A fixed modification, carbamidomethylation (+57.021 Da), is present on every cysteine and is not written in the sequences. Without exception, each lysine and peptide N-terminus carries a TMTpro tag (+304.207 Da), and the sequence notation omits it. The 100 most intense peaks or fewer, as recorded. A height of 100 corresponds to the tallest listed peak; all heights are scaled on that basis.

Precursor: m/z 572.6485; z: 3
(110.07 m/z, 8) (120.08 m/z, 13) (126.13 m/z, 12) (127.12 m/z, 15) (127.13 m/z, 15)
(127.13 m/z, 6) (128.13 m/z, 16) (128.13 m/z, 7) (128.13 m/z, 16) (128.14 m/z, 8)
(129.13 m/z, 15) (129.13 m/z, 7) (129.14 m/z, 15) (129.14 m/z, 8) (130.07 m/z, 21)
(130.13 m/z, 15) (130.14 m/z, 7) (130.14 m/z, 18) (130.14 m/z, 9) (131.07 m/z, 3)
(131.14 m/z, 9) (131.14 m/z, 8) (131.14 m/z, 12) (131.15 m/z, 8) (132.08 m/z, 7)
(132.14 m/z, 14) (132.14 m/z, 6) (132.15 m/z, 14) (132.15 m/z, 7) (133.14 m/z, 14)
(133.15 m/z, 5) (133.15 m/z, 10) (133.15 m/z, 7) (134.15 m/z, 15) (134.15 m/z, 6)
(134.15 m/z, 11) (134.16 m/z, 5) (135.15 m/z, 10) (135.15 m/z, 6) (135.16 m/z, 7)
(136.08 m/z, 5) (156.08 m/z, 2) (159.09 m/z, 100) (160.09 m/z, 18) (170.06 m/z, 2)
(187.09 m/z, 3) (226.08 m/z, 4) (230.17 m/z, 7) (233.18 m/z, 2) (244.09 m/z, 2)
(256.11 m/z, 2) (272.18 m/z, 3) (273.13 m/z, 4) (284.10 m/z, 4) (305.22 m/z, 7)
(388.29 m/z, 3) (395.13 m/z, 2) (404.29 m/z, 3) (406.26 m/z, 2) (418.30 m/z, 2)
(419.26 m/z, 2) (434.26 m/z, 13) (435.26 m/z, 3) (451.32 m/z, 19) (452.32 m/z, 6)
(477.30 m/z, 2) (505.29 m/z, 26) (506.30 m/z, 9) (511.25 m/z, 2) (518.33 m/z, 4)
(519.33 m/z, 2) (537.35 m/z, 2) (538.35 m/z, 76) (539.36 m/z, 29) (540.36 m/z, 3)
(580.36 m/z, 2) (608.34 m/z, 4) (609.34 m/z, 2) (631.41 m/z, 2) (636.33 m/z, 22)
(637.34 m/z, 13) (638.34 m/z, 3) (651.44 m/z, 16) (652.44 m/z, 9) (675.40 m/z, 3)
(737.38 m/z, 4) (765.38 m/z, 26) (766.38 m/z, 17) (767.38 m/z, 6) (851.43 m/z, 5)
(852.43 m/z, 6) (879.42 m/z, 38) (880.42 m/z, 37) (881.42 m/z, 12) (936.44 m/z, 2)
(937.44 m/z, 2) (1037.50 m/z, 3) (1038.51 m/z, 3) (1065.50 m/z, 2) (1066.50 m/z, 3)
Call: EAMENWISK
Certainty: very strong, 99%
Modifications: only the fixed ones
Elemental formula: C64[13C]14H124N14[15N]4O22S
Monoisotopic mass: 1714.9209 Da
Error: +1.6 ppm
Matched intensity: 88%
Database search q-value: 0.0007
Source protein: WD repeat, SAM and U-box domain-containing protein 1 (WDSUB1, Q8N9V3)
Location: 432-440
Precursor neutral mass: 1714.924 Da
Residues whose order the peaks leave open: none
Peak annotations: 126.13 = tag reporter, 127.12 = tag reporter, 127.13 = tag reporter, 127.13 = tag reporter, 128.13 = tag reporter, 128.13 = tag reporter, 128.13 = tag reporter, 128.14 = tag reporter, 129.13 = tag reporter, 129.13 = tag reporter, 129.14 = tag reporter, 129.14 = tag reporter, 130.13 = tag reporter, 130.14 = tag reporter, 130.14 = tag reporter, 130.14 = tag reporter, 131.14 = tag reporter, 131.14 = tag reporter, 131.14 = tag reporter, 131.15 = tag reporter, 132.14 = tag reporter, 132.14 = tag reporter, 132.15 = tag reporter, 132.15 = tag reporter, 133.14 = tag reporter, 133.15 = tag reporter, 133.15 = tag reporter, 133.15 = tag reporter, 134.15 = tag reporter, 134.15 = tag reporter, 134.15 = tag reporter, 134.16 = tag reporter, 135.15 = tag reporter, 135.15 = tag reporter, 135.16 = tag reporter, 159.09 = Imm-W, 160.09 = Imm-W isotope, 226.08 = int(EN-H2O), 244.09 = int(EN), 305.22 = whole tag, 406.26 = a1, 419.26 = y4++, 434.26 = b1, 435.26 = b1 isotope, 451.32 = y1, 452.32 = y1 isotope, 477.30 = a2, 505.29 = b2, 506.30 = b2 isotope, 538.35 = y2, 539.36 = y2 isotope, 540.36 = y2 2nd isotope, 608.34 = a3, 609.34 = a3 isotope, 636.33 = b3, 637.34 = b3 isotope, 638.34 = b3 2nd isotope, 651.44 = y3, 652.44 = y3 isotope, 737.38 = a4, 765.38 = b4, 766.38 = b4 isotope, 767.38 = b4 2nd isotope, 851.43 = a5, 852.43 = a5 isotope, 879.42 = b5, 880.42 = b5 isotope, 881.42 = b5 2nd isotope, 1037.50 = a6, 1038.51 = a6 isotope, 1065.50 = b6

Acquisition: The analysed material came from Homo sapiens. Digestion was done with trypsin. MS2 fragmentation method: HCD.